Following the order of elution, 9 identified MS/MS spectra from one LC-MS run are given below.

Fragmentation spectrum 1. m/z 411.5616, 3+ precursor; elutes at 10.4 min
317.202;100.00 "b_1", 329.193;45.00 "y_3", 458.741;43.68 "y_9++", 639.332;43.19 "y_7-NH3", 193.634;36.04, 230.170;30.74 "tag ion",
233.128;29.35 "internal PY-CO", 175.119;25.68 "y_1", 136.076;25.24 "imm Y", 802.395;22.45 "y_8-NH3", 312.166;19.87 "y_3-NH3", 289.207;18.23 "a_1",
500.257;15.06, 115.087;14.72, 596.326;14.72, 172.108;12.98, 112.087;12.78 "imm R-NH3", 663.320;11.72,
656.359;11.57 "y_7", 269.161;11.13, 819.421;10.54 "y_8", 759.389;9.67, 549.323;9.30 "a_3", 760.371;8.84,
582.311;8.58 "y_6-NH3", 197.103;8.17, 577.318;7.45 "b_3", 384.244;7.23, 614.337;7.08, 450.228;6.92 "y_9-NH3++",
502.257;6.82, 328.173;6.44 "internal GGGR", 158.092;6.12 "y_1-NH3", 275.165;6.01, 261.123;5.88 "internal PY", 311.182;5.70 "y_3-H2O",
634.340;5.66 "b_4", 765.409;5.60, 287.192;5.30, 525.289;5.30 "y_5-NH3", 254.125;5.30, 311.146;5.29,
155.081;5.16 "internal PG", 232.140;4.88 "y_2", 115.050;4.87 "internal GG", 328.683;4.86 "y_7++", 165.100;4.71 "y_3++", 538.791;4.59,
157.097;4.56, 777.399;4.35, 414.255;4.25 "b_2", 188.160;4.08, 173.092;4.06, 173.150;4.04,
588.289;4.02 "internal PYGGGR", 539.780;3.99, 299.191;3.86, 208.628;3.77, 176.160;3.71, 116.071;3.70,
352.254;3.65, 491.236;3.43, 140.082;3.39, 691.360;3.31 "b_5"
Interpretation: (+229.16)-SPYGGGRPGR
How sure: 0.99
PTMs: a TMT 6/10/11-plex tag on the N-terminus
Source protein: Small ribosomal subunit protein uS4 (RPS9, P46781)
Organism: Homo sapiens
Neutral mass: 1231.663 Da
Order not fixed by the main ion series: G6-R7

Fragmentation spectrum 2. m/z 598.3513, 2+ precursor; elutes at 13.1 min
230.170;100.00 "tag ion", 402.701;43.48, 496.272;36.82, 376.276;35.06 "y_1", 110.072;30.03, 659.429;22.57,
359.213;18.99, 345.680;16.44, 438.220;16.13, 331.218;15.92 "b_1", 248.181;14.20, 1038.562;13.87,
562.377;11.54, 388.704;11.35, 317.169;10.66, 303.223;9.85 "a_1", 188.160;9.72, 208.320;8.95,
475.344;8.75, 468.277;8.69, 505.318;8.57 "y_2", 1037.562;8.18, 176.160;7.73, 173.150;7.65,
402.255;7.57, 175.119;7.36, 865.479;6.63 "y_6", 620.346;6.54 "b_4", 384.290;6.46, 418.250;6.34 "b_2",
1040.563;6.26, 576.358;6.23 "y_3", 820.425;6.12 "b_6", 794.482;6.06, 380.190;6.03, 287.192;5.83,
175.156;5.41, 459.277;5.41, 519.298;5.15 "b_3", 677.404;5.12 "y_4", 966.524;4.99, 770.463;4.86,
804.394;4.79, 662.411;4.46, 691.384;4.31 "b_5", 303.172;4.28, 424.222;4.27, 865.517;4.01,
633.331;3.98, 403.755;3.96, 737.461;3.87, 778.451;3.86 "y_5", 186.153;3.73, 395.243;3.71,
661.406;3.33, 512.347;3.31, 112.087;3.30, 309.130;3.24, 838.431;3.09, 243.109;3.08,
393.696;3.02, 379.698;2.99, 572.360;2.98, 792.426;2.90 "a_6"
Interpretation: (+229.16)-TSTTAEK(+229.16)
How sure: 0.99
PTMs: a TMT 6/10/11-plex tag on the N-terminus and a TMT 6/10/11-plex tag on K7
Source protein: ATP-dependent RNA helicase DDX19A (DDX19A, Q9NUU7)
Organism: Homo sapiens
Neutral mass: 1194.688 Da
Order not fixed by the main ion series: none

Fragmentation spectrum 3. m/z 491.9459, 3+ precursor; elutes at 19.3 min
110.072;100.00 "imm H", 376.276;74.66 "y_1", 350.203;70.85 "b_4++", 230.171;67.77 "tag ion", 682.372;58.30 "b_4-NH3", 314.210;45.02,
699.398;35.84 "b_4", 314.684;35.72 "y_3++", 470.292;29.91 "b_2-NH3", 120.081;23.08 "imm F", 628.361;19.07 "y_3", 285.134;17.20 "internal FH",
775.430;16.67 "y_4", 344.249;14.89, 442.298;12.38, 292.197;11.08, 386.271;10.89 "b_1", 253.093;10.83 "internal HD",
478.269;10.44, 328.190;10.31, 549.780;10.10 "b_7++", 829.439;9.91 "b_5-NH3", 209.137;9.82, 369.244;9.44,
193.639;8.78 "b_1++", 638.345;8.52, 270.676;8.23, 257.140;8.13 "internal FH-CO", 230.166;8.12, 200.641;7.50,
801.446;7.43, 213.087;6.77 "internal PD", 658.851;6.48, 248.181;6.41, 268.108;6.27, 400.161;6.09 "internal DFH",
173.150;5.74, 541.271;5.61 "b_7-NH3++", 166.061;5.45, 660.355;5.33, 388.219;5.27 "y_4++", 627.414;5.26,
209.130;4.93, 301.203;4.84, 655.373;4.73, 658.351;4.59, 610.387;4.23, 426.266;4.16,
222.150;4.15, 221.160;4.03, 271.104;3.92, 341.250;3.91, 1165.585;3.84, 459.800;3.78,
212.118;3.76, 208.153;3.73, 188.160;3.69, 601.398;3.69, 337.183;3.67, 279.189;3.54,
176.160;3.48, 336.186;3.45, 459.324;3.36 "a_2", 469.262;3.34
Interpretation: (+229.16)-RTPDFHDK(+229.16)
How sure: 0.98
PTMs: a TMT 6/10/11-plex tag on the N-terminus and a TMT 6/10/11-plex tag on K8
Source protein: Cytochrome c oxidase subunit 7B, mitochondrial (COX7B, P24311)
Organism: Homo sapiens
Neutral mass: 1472.816 Da
Order not fixed by the main ion series: T2-D4, H6-D7

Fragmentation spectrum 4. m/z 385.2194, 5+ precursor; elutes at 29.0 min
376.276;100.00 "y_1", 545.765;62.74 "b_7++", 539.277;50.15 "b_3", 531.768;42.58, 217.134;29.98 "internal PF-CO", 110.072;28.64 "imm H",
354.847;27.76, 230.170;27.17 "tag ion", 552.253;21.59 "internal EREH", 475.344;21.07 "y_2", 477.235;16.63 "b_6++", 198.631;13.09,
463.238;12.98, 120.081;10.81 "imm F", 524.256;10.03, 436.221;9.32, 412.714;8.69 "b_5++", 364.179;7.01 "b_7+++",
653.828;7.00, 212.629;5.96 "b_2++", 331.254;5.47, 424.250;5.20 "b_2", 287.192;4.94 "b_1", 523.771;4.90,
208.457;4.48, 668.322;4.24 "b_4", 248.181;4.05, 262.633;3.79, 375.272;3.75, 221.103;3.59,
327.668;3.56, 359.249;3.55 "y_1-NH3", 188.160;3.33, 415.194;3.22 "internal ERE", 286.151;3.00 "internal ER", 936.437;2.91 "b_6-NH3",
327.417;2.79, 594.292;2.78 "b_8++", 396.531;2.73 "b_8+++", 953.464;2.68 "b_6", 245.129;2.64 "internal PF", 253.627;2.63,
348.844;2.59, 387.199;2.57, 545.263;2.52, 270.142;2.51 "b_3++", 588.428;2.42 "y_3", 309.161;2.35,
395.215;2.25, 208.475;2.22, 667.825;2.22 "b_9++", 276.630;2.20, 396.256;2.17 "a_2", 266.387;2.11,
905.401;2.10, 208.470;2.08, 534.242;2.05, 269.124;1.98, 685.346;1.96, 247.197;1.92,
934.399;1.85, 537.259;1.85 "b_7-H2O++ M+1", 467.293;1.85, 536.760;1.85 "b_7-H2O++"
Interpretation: (+229.16)-GHDEREHPFLVK(+229.16)
How sure: 0.99
PTMs: a TMT 6/10/11-plex tag on the N-terminus and a TMT 6/10/11-plex tag on K12
Source protein: DNA-dependent protein kinase catalytic subunit (PRKDC, P78527)
Organism: Homo sapiens
Neutral mass: 1921.061 Da
Order not fixed by the main ion series: none

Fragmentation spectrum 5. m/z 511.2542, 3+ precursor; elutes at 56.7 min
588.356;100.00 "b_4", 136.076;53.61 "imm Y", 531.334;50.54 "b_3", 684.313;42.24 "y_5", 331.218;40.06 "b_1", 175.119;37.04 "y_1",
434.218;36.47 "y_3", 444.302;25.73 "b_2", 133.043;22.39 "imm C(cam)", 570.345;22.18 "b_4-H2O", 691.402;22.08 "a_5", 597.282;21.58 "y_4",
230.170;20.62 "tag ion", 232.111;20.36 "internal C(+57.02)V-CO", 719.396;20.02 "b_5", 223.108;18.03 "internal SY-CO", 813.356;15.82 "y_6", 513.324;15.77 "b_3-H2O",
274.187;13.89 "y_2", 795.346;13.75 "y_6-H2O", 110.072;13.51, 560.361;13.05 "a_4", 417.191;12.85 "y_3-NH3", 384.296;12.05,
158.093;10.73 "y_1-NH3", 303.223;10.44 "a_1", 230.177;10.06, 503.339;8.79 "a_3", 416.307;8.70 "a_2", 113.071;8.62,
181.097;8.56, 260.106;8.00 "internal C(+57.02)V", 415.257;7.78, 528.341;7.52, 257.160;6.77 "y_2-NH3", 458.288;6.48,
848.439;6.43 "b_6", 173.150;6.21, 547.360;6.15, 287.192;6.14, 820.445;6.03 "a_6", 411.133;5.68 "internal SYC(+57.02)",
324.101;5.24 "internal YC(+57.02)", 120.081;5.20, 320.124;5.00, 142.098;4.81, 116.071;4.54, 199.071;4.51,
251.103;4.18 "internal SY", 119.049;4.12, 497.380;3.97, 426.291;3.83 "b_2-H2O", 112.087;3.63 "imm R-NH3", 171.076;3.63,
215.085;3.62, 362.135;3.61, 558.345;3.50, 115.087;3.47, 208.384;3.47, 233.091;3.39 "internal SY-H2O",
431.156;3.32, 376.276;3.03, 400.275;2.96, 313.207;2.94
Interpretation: (+229.16)-TLSGMESYC(+57.02)VR
How sure: 0.99
PTMs: a TMT 6/10/11-plex tag on the N-terminus and carbamidomethylation on C9
Source protein: T-complex protein 1 subunit delta (CCT4, P50991)
Organism: Homo sapiens
Neutral mass: 1530.741 Da
Order not fixed by the main ion series: none

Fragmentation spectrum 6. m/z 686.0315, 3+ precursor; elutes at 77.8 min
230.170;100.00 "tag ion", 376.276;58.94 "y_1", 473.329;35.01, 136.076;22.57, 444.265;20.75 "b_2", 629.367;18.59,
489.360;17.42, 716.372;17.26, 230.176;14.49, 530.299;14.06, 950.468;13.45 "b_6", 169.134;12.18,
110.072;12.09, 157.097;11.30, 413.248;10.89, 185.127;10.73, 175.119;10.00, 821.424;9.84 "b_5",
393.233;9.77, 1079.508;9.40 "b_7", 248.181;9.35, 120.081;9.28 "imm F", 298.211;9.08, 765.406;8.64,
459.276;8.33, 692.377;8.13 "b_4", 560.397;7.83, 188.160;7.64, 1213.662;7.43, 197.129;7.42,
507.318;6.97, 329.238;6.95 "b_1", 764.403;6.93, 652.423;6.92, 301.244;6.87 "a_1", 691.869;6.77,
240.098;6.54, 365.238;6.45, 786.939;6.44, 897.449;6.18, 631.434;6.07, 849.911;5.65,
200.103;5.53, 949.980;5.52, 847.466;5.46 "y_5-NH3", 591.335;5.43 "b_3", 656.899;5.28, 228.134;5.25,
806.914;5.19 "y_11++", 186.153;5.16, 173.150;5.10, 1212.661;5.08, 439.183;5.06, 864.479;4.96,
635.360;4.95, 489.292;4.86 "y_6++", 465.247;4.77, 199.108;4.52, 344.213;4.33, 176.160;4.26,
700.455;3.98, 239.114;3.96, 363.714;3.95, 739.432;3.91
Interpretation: (+229.16)-VDFTEEEISNMRK(+229.16)
How sure: 0.99
PTMs: a TMT 6/10/11-plex tag on the N-terminus and a TMT 6/10/11-plex tag on K13
Source protein: Ras GTPase-activating-like protein IQGAP2 (IQGAP2, Q13576)
Organism: Homo sapiens
Neutral mass: 2055.073 Da
Order not fixed by the main ion series: I8-R12

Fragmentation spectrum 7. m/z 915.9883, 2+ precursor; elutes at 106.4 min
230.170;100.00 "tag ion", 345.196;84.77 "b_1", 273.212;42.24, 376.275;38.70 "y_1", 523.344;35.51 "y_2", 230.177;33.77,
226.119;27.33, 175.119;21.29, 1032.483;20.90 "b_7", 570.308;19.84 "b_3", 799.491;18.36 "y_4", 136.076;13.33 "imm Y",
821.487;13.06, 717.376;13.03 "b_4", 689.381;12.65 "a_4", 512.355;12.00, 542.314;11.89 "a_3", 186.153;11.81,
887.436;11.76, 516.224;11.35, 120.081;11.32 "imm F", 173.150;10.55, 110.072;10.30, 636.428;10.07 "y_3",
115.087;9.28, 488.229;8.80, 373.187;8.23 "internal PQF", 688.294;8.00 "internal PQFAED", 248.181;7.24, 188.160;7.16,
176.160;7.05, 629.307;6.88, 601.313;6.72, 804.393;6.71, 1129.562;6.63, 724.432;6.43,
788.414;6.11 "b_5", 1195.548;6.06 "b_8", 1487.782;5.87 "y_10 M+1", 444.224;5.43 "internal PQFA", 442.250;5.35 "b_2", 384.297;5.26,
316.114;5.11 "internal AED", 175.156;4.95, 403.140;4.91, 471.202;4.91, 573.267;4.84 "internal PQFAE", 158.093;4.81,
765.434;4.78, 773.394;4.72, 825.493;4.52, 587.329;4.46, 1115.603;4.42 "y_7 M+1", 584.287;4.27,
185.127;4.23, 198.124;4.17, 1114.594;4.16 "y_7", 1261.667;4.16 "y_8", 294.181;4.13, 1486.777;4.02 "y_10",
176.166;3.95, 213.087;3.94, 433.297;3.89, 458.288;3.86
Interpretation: (+229.16)-DPQFAEDYIFK(+229.16)
How sure: 0.99
PTMs: a TMT 6/10/11-plex tag on the N-terminus and a TMT 6/10/11-plex tag on K11
Source protein: 5'-3' exoribonuclease 2 (XRN2, Q9H0D6)
Organism: Homo sapiens
Neutral mass: 1829.962 Da
Order not fixed by the main ion series: E6-D7

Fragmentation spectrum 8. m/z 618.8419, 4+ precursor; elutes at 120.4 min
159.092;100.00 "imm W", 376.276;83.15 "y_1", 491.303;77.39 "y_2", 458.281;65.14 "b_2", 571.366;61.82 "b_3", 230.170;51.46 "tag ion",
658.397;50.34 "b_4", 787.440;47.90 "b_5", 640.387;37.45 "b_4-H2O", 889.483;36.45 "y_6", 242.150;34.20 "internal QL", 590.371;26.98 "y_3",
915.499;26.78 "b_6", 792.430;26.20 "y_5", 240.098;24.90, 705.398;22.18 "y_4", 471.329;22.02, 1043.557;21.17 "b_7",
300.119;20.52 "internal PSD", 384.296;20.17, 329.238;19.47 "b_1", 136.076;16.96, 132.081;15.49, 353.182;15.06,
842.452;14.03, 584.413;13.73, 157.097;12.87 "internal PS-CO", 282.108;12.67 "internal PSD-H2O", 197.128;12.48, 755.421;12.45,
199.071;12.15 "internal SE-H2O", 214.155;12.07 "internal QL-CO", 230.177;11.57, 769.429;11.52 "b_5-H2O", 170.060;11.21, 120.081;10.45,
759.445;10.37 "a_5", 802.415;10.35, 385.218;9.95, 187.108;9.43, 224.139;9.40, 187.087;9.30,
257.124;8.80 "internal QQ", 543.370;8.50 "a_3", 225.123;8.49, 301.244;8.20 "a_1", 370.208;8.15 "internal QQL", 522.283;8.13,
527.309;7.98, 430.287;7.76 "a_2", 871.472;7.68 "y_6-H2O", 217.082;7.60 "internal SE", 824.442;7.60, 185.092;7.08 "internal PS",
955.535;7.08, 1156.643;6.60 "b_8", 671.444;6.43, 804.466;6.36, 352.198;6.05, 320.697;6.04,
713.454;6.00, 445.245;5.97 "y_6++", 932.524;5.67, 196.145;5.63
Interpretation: (+229.16)-VELSEQQLQLWPSDVDK(+229.16)
How sure: 0.99
PTMs: a TMT 6/10/11-plex tag on the N-terminus and a TMT 6/10/11-plex tag on K17
Source protein: 2',3'-cyclic-nucleotide 3'-phosphodiesterase (CNP, P09543)
Organism: Homo sapiens
Neutral mass: 2471.338 Da
Order not fixed by the main ion series: Q9-W11

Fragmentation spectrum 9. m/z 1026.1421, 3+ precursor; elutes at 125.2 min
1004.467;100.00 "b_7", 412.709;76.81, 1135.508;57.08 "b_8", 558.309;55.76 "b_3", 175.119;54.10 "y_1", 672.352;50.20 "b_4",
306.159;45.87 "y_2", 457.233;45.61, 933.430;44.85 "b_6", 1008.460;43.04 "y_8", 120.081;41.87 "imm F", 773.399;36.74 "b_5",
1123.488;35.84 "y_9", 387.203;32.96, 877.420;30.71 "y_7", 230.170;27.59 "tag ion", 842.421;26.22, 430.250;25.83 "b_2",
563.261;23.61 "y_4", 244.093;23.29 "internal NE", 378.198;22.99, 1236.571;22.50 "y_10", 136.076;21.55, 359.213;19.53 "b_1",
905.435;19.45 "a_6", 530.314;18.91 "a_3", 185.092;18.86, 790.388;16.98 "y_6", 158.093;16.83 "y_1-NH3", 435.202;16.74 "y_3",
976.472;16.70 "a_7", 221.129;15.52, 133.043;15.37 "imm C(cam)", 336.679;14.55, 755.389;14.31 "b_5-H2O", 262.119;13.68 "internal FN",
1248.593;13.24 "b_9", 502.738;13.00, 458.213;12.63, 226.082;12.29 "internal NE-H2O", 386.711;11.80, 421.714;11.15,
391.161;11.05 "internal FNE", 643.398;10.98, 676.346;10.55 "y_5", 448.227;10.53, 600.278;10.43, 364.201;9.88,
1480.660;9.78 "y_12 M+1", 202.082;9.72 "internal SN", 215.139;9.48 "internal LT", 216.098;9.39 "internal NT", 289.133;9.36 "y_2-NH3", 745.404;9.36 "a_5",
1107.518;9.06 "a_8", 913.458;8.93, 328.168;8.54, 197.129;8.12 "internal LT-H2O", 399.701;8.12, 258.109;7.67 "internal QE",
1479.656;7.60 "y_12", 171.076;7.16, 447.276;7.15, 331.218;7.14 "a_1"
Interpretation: (+229.16)-EAQNTC(+57.02)AMLTTFNEIDMSNIQEMR
How sure: 0.99
PTMs: a TMT 6/10/11-plex tag on the N-terminus and carbamidomethylation on C6
Source protein: Dihydrolipoyllysine-residue succinyltransferase component of 2-oxoglutarate dehydrogenase complex, mitochondrial (DLST, P36957)
Organism: Homo sapiens
Neutral mass: 3075.404 Da
Order not fixed by the main ion series: T10-F12, N13-E14

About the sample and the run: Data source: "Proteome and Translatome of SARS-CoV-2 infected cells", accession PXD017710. Origin (species): Homo sapiens. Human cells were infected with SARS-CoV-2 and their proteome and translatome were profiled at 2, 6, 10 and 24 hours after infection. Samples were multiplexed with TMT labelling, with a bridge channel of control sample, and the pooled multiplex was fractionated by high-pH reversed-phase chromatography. Sample conditions: run type: fraction series; material: cells; fraction: 4. Proteins were digested with trypsin. Fragmentation by HCD; spectra measured on Q Exactive HF.